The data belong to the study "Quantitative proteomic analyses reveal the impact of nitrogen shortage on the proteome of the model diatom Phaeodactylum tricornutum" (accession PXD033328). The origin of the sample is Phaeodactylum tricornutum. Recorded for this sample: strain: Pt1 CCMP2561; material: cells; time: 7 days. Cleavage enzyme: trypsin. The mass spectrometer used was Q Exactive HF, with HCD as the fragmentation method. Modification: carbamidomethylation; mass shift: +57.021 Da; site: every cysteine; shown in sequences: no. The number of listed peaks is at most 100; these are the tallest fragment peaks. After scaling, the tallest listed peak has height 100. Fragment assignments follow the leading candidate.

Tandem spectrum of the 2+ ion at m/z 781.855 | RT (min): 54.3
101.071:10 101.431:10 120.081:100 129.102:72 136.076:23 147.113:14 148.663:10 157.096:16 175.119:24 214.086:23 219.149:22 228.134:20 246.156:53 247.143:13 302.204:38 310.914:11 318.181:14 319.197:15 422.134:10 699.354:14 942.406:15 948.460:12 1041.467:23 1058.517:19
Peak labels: 147.113 y1 | 319.197 y3 | 942.406 y8 | 1041.467 y9 | 157.096 b2 | 228.134 b3 | 129.102 a2 | 318.181 VAF internal | 120.081 Imm-F
Interpretation: GVAFM[Oxidation]VDNCSFTAK
Probability: 90%
Mods: oxidation on M5
Theoretical neutral mass: 1561.6905 Da
Bonds covered: 6 of 13